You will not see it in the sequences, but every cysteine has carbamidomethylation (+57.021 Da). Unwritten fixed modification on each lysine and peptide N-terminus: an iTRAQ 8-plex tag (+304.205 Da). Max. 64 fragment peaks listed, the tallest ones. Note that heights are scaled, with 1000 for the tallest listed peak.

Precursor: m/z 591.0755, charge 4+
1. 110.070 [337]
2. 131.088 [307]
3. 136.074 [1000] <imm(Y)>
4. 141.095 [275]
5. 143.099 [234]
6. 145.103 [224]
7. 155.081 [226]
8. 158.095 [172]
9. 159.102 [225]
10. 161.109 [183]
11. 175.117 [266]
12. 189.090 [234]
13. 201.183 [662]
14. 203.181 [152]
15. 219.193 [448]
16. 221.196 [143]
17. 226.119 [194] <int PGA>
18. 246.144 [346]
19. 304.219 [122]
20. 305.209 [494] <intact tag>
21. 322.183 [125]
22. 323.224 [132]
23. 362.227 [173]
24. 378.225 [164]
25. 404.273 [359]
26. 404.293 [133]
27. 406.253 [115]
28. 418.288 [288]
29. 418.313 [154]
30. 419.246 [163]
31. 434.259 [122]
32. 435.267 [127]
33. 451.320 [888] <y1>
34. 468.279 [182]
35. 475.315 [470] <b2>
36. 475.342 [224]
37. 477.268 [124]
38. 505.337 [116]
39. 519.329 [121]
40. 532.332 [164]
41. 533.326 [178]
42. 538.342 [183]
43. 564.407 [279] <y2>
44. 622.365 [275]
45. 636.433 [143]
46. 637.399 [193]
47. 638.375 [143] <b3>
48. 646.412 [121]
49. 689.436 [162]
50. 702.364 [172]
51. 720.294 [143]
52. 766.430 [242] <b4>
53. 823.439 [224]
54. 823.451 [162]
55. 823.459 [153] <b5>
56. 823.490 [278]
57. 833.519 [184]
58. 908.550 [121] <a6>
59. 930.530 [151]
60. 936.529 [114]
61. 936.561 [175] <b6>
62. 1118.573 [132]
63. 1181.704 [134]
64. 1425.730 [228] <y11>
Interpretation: VAYQGLPGAYSEDAALK
Reliability: highly likely, 90%
Mods: only the fixed ones | Chemical formula: C93[13C]14H169N25[15N]2O32 | Calculated mass: 2360.2837 Da | Share of listed intensity explained: 29% | Cleavages seen: 7 of 16 | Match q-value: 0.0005 | Precursor neutral mass: 2360.273 Da | Order not fixed by the main ion series: V1-A2, P7-A15

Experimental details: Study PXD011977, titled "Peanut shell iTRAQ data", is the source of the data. organism=Arachis hypogaea. Sample details: run type: fraction series; material: shell; extract: high-pH reversed-phase peptide fraction; itraq channels: mixed treatment conditions. enzyme=trypsin. What were the spectra measured on? TripleTOF 5600.